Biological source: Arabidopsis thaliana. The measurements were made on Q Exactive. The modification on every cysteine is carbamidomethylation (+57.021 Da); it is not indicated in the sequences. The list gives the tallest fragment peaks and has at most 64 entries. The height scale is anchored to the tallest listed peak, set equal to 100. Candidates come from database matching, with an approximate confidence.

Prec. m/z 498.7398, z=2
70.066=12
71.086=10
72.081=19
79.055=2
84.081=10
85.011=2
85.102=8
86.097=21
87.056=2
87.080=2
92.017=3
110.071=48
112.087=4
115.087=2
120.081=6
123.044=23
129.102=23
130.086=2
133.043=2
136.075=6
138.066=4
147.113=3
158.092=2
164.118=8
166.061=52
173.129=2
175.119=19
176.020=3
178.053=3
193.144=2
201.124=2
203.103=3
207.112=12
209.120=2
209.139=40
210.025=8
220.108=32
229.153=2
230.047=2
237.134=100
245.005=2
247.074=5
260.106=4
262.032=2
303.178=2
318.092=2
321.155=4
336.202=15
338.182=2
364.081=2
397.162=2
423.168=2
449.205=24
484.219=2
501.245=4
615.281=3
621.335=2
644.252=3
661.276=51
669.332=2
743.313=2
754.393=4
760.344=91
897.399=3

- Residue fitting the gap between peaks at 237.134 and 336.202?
  Spacing 99.068 -> valine (V), residue mass 99.068.

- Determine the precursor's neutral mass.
  Taking the proton mass 1.00728 off the m/z and then multiplying by 2 gives 995.465 Da.

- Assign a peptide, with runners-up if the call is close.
  - VHVCYYR (prob. 0.99)

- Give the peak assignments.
  237.134 (b2); 760.344 (y5); 661.276 (y4); 110.071 (immonium H); 209.139 (a2); 449.205 (y6++); 72.081 (immonium V); 175.119 (y1); 336.202 (b3); 136.075 (immonium Y); 501.245 (y3); 260.106 (VC internal); 321.155 (y2-NH3); 112.087 (immonium R-NH3); 897.399 (y6); 644.252 (y4-NH3); 158.092 (y1-NH3); 423.168 (VCY internal); 484.219 (y3-NH3); 743.313 (y5-NH3); 397.162 (HVC internal); 338.182 (y2); 133.043 (immonium C(cam))

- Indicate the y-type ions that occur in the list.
  y1, y2, y3, y4, y5 and y6.

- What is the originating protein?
  Small ribosomal subunit protein uS4z (RPS9B, Q9LXG1), residues 2 to 8.